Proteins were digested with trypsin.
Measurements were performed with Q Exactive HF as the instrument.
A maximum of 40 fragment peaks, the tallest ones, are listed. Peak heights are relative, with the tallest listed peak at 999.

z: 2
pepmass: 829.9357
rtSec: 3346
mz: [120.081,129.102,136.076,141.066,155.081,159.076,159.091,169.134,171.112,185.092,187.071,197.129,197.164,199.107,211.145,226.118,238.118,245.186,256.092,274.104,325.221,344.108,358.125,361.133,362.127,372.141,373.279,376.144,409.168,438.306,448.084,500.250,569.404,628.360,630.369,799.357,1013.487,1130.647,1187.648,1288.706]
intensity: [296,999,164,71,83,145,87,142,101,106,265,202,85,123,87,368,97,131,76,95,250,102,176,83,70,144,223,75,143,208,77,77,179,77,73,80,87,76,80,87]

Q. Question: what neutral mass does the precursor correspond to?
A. Multiplying (m/z − 1.00728) by 2 gives a neutral mass of 1657.857 Da.

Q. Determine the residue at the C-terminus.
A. Leucine or isoleucine, symbol L/I.

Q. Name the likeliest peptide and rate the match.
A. GESPTGPFSTEPVKIL
Est. probability: 0.99
Not ruled out: none

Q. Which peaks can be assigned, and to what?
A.
y2	245.186
y3	373.279
y5	569.404
y10	1130.647
y12	1288.706
b2	187.071
b3	274.104
b3-H2O	256.092
a2	159.076
internal-PVK	325.221
internal-PVKI	438.306
internal-PTGPF	500.250
imm(F)	120.081